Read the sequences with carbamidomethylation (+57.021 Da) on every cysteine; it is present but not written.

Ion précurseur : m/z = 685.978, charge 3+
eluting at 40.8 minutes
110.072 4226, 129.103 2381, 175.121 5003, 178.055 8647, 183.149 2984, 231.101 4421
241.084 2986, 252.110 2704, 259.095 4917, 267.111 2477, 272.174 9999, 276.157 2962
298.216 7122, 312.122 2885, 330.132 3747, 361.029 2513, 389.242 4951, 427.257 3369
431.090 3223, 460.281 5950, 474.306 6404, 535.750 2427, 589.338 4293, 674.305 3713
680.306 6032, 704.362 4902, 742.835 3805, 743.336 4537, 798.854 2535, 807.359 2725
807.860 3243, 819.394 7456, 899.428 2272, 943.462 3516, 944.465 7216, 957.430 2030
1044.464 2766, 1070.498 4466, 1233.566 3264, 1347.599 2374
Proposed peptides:
#1 EEAIEHNYGGHDDDLSVR, probability 99%
Chemical formula: C85H126N26O34
Calculated mass: 2054.8930 Da
Cleavages seen: 12 of 17
Neutral mass: 2054.912 Da
Order not fixed by the main ion series: G9-H11, L15-V17
Matched peaks:
* 175.121 = y1
* 474.306 = y4
* 589.338 = y5
* 704.362 = y6
* 819.394 = y7
* 1070.498 = y10
* 535.750 = y10(2+)
* 1233.566 = y11
* 1347.599 = y12
* 674.305 = y12(2+)
* 742.835 = y13(2+)
* 807.359 = y14(2+)
* 899.428 = y16(2+)
* 259.095 = b2
* 330.132 = b3
* 798.854 = y14-NH3(2+)
* 241.084 = b2-H2O
* 312.122 = b3-H2O
* 231.101 = a2
* 680.306 = parent-NH3(3+)
* 252.110 = int HN
* 267.111 = int EH
* 110.072 = Imm-H
* 743.336 = y13(2+) iso1
* 807.860 = y14(2+) iso1

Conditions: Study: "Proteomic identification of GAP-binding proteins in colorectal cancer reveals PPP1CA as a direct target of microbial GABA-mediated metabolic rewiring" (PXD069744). Derived from Homo sapiens. Sample details: strain: RKO; material: cell lysate; health: colorectal cancer; treatment: glyceraldehyde 3-phosphate. The peptides result from digestion with trypsin. Spectra from Orbitrap Fusion Lumos, fragmentation method HCD.